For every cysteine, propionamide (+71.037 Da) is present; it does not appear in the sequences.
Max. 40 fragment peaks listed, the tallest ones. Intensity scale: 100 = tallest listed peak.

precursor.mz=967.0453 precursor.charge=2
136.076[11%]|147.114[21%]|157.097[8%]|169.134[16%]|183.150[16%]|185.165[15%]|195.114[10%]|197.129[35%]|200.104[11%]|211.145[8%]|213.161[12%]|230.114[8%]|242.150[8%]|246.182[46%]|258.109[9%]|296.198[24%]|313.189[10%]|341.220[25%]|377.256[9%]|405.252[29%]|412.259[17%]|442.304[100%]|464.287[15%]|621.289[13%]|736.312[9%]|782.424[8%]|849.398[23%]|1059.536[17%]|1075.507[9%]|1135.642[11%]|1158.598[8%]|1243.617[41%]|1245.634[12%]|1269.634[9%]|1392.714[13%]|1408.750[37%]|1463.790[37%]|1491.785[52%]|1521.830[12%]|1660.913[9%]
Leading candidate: VLQALGSEPIQYAVPVVK, carrying a sodium ion in place of a proton (+21.982 Da) at an undetermined site [probable, 90%]
Source protein: Unconventional myosin-Ic (MYO1C, O00159); Species: Homo sapiens; Neutral mass: 1932.076 Da
Ion assignments: immonium Y = 136.076, y1+ = 147.114, int VP-CO = 169.134, int PI-CO = 183.150, a2+ = 185.165, int VP = 197.129, int QA = 200.104, int PI = 211.145, b2+ = 213.161, int LQ = 242.150, y2+ = 246.182, int VPV = 296.198, int LQA = 313.189, b3+ = 341.220, b4+ = 412.259, y4+ = 442.304, b13+ = 1392.714, y13+ = 1408.750, a14+ = 1463.790, b14+ = 1491.785, y14+ = 1521.830

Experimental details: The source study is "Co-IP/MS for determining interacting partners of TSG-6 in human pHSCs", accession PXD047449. Organism(s): Homo sapiens. The sample: material: primary hepatic stellate cells; treatment: vehicle (PBS); time: 1 h; extract: anti-His tag co-immunoprecipitation. The protease used was trypsin. Acquisition: HCD on Orbitrap Fusion.